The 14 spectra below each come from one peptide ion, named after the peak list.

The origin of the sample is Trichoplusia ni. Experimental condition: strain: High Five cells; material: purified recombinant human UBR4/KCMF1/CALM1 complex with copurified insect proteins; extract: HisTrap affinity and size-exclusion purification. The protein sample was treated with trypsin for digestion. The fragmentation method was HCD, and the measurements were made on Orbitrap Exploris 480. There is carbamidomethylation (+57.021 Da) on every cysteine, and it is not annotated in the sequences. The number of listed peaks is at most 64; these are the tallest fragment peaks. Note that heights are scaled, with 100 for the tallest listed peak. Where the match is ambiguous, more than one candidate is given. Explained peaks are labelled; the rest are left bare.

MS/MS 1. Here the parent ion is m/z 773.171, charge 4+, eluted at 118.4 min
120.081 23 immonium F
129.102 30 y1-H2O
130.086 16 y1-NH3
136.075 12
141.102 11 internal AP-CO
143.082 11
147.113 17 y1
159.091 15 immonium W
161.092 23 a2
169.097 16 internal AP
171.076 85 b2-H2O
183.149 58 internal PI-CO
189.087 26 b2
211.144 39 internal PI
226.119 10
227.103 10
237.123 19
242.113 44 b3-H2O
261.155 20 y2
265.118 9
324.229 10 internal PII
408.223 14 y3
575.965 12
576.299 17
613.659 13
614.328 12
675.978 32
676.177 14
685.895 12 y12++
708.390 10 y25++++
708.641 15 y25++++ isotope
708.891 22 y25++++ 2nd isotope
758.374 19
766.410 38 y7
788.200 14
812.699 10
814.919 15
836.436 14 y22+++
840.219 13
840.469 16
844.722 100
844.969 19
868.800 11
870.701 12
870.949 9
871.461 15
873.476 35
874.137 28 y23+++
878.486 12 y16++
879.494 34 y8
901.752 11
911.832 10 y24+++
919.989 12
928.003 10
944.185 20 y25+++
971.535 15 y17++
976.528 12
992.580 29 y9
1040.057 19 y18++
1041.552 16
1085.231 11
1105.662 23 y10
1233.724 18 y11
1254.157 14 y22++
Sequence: TSAPIISNNIHWGNTLHQLLIGTSLFNK (very strong, 99%)
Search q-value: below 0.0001; Protein: Nuclear pore complex protein (LOC113505821, A0A7E5WVA0); Residues: 194-221

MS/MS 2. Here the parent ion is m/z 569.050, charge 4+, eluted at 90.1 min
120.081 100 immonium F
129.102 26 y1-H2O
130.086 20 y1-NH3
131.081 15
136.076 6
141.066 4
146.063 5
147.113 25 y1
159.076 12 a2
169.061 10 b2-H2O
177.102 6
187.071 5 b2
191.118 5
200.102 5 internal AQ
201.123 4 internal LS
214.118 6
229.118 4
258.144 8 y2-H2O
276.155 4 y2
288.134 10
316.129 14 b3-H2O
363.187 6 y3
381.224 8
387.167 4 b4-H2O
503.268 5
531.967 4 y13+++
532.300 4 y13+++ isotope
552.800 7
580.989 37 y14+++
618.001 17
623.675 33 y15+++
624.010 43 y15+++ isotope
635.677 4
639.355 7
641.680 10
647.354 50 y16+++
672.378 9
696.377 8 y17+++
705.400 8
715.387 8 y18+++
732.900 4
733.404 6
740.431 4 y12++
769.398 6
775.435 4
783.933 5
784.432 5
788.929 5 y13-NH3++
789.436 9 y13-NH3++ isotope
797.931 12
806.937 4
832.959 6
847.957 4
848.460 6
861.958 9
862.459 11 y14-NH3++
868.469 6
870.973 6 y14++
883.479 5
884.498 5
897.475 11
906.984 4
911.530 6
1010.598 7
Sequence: EGFAQFNWRPRPPTLLSEK (very strong, 99%)
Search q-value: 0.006; Protein: Eukaryotic translation initiation factor 3 subunit B (LOC113494682, A0A7E5VL21); Residues: 582-600

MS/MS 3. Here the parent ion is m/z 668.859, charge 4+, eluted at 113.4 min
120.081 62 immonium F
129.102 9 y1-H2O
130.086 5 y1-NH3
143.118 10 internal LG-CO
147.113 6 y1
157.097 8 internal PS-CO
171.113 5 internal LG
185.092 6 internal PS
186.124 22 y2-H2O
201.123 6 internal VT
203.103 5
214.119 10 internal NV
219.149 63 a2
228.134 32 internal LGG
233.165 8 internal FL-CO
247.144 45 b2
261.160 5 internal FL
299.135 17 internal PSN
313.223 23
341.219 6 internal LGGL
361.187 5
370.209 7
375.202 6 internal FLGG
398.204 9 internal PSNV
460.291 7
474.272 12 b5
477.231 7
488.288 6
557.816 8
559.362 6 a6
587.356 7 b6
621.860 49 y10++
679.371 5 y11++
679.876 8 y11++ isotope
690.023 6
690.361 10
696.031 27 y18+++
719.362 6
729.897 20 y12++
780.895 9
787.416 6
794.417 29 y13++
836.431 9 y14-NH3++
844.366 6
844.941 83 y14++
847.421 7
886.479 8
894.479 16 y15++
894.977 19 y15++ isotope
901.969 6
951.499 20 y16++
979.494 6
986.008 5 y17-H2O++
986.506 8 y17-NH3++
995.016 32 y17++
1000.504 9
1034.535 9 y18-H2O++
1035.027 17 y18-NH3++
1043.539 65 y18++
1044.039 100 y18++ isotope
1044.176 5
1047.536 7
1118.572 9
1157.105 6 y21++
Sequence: VFLGGLPSNVTETDLRVFFGRYGK (very strong, 99%)
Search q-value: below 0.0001; Protein: Heterogeneous nuclear ribonucleoprotein 27C isoform X1 (LOC113503328, A0A7E5WJW4); Residues: 107-130

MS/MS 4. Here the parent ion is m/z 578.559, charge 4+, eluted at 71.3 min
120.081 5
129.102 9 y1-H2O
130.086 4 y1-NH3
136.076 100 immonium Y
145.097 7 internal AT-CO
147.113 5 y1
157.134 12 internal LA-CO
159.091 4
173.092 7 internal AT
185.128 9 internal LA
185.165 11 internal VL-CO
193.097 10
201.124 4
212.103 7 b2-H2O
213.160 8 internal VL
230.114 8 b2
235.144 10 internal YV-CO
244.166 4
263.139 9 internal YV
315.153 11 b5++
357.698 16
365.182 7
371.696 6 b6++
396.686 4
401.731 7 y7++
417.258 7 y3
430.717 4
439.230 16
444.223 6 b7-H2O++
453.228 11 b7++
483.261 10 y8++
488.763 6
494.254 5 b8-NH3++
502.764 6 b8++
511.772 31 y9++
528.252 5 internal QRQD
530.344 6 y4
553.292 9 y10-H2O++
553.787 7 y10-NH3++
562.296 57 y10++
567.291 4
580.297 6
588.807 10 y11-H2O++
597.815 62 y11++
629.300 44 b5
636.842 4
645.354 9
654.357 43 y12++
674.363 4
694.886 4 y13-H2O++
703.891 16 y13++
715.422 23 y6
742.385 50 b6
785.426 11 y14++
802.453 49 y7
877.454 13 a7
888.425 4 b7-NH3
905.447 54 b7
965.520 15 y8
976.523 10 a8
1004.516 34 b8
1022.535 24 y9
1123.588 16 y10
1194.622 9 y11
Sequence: TQRQDLYVLATGYSGQLRNK (very strong, 99%)
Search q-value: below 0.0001; Protein: THO complex subunit 2 (LOC113508377, A0A7E5X1X0); Residues: 1154-1173

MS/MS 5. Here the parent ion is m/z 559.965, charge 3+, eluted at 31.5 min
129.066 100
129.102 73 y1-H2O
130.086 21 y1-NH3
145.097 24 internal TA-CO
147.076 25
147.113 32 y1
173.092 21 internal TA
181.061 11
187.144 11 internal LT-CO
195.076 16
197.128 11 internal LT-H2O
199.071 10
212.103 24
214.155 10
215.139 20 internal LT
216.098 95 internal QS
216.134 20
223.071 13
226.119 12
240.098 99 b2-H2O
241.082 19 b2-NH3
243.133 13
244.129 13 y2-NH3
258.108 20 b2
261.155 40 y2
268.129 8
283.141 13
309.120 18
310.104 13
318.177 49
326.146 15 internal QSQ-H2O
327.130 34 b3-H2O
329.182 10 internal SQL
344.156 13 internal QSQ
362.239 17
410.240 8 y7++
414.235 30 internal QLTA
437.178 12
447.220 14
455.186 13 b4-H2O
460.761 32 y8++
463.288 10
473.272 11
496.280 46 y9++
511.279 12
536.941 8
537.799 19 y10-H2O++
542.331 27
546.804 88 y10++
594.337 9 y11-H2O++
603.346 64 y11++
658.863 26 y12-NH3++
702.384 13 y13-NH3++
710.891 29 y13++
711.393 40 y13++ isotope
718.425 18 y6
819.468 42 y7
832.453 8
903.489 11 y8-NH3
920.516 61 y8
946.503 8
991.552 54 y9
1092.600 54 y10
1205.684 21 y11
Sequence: EQSQLTATTTRTVNK (very strong, 99%)
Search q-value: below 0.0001; Protein: Pre-mRNA-processing-splicing factor 8 (LOC113502029, A0A7E5WFK0); Residues: 2062-2076

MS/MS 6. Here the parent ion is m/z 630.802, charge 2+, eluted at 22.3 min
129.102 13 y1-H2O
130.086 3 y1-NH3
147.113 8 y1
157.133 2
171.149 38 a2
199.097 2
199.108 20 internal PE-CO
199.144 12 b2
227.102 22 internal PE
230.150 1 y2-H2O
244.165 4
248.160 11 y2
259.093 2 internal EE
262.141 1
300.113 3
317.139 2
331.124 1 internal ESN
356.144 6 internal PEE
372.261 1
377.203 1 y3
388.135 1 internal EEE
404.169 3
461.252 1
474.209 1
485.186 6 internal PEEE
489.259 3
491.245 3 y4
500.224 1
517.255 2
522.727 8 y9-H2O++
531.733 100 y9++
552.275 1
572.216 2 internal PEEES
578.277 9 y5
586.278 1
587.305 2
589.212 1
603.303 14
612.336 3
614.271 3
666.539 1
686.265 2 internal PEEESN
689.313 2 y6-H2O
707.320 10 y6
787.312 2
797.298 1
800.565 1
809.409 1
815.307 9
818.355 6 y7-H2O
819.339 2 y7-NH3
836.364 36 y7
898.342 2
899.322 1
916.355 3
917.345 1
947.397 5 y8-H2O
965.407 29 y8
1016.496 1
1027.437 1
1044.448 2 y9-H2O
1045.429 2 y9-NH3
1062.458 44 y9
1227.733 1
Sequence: VVPEEESNETK (very strong, 99%)
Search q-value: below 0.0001; Protein: Venom dipeptidyl peptidase 4 (LOC113501552, A0A7E5WD01); Residues: 411-421

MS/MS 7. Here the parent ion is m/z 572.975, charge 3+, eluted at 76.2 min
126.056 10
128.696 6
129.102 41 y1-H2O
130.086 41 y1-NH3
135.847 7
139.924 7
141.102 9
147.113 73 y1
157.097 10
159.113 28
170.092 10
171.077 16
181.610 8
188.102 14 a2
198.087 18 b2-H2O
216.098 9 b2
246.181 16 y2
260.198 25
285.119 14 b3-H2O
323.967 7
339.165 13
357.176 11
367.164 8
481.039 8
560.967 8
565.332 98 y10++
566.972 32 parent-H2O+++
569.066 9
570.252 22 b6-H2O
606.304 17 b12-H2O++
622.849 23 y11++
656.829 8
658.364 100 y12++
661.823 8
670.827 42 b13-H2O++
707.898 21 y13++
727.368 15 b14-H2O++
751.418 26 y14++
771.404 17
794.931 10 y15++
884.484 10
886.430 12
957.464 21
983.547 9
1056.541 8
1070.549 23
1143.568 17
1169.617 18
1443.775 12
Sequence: QSSVADTRAELAELVK (very strong, 99%)
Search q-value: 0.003; Protein: Chromatin modification-related protein MEAF6 (LOC113502541, A0A7E5WHW8); Residues: 26-41

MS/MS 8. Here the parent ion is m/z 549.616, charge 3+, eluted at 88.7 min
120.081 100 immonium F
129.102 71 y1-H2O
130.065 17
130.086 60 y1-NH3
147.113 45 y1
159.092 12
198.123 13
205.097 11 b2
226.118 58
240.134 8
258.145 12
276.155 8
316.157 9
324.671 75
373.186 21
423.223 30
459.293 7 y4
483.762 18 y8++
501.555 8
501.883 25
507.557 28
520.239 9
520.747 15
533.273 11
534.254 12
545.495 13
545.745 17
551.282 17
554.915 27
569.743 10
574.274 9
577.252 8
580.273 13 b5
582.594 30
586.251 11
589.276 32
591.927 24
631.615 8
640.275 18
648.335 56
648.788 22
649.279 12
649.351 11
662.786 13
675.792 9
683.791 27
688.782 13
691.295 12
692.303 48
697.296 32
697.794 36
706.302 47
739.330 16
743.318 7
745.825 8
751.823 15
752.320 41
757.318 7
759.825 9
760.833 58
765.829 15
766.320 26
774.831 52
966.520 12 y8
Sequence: FGLFDTPCHIAQIK (strong, 90%)
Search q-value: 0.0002; Protein: Uncharacterized protein LOC113503913 isoform X1 (LOC113503913, A0A7E5WM65); Residues: 1250-1263

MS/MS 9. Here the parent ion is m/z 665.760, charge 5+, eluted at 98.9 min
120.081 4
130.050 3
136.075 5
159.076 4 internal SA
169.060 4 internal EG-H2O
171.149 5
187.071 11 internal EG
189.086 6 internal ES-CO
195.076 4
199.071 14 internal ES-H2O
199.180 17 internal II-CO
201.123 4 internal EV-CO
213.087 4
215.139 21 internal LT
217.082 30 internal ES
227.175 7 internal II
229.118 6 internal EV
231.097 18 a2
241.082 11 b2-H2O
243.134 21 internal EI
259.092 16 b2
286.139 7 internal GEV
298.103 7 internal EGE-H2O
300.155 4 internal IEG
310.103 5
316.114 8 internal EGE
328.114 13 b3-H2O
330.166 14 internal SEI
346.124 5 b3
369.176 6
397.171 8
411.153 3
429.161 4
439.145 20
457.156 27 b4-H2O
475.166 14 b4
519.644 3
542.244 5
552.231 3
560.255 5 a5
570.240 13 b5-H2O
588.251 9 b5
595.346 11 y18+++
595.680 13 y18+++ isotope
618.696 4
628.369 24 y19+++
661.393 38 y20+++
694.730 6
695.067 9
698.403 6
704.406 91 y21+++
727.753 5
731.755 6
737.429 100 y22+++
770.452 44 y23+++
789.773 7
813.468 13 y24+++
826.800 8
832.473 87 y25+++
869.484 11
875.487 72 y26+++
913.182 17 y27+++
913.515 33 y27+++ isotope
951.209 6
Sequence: EESEIIEGEVVEVVVERSAGGGGARVGRLTLK (strong, 90%)
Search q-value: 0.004; Protein: RuvB-like helicase (LOC113508933, A0A7E5X5W2); Residues: 132-163

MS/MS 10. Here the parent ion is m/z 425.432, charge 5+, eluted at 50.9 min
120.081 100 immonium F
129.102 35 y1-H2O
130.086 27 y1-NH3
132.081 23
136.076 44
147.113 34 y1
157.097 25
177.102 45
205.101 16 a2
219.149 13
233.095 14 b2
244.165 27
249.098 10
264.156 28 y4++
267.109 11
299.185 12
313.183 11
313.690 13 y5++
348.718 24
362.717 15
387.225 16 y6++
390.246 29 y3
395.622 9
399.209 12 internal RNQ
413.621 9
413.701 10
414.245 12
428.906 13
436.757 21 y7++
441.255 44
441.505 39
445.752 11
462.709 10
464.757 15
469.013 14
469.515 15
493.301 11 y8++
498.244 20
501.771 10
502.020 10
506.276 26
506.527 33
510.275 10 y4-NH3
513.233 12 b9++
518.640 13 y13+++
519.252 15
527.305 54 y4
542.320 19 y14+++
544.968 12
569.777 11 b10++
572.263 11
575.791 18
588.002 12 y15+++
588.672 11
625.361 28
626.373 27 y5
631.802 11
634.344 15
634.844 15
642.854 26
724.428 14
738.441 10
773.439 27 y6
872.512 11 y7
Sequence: TMEHAGRNQILVFVHSRK (very strong, 99%)
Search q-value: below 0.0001; Protein: U5 small nuclear ribonucleoprotein 200 kDa helicase (LOC113505650, A0A7E5WTU0); Residues: 715-732

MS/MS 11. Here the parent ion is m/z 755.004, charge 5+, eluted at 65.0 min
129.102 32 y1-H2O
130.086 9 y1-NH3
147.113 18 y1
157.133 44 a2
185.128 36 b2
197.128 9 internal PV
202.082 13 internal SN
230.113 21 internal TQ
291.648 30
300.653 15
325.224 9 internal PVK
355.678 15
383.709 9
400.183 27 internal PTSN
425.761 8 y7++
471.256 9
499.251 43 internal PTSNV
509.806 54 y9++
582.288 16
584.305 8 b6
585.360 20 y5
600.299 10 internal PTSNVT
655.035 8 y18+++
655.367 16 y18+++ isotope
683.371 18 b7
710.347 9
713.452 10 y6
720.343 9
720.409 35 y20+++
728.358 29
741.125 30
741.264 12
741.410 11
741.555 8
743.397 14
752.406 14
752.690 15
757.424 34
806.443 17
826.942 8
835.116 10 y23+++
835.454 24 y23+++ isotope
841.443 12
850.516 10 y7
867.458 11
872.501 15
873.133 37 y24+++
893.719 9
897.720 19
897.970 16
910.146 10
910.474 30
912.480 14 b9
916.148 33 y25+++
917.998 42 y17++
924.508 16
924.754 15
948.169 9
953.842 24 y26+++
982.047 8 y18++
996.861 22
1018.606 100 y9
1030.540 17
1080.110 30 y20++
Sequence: LAPTSNVTQIENSEQPVKPTESSTTLPAHKPELVK (strong, 90%)
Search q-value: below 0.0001; Protein: Chromodomain-helicase-DNA-binding protein 7 (LOC113501251, A0A7E5WBN9); Residues: 479-513

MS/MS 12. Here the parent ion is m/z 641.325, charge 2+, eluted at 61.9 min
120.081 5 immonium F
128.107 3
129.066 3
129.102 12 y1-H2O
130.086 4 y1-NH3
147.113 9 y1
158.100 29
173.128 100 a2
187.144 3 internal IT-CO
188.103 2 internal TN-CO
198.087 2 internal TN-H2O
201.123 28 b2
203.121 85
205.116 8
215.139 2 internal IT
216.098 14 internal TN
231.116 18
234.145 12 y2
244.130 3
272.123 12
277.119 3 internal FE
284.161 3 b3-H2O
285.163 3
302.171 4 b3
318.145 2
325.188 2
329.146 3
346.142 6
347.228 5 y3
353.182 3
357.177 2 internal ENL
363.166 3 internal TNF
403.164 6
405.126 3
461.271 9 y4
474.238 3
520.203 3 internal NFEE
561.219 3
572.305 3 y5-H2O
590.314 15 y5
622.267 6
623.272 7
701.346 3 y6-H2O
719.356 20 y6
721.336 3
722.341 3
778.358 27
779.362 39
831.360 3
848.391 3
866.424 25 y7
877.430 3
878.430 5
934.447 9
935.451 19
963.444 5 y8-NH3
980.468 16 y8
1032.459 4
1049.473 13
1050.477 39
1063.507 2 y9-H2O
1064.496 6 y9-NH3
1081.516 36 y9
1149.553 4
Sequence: SITNFEENLSK (strong, 90%)
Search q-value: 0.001; Protein: Uncharacterized protein LOC113504913 (LOC113504913, A0A7E5WSE6); Residues: 1676-1686

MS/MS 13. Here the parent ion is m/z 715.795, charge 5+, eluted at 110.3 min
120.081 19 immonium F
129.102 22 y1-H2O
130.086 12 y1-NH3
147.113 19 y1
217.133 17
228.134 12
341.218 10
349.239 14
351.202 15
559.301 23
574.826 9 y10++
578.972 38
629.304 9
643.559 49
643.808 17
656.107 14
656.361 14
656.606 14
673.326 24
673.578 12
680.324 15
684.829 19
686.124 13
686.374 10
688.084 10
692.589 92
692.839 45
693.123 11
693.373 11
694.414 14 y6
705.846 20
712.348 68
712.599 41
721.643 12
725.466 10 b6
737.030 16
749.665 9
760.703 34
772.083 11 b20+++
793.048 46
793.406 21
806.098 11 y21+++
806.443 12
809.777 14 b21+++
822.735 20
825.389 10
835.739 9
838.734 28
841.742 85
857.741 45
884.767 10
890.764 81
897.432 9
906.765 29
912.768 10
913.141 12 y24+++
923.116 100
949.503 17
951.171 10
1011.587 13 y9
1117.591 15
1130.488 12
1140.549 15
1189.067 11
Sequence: RKVEVIISSFHGASQFREELIHGFILIYSAK (strong, 90%)
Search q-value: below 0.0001; Protein: Rho GTPase-activating protein 190 isoform X1 (LOC113498072, A0A7E5VZJ4); Residues: 856-886

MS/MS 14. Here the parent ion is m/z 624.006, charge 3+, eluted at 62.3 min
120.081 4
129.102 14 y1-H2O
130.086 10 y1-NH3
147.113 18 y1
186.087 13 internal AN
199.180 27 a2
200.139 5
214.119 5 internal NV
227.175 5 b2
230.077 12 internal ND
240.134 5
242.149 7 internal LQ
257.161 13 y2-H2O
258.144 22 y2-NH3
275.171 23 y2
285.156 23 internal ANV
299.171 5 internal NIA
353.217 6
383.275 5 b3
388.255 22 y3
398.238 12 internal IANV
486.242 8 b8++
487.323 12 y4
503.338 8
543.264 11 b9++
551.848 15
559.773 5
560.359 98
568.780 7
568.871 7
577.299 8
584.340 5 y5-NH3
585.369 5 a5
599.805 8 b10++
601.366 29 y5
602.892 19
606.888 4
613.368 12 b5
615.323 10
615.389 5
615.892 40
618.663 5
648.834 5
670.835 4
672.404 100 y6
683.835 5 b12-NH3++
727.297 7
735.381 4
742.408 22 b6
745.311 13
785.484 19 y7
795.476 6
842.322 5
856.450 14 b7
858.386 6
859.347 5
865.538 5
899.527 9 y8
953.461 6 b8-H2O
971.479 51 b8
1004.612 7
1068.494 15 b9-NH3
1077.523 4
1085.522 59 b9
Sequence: IIRETENDNIANVLQK (very strong, 99%)
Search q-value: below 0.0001; Protein: Importin-7 isoform X1 (LOC113508374, A0A7E5X1V3); Residues: 551-566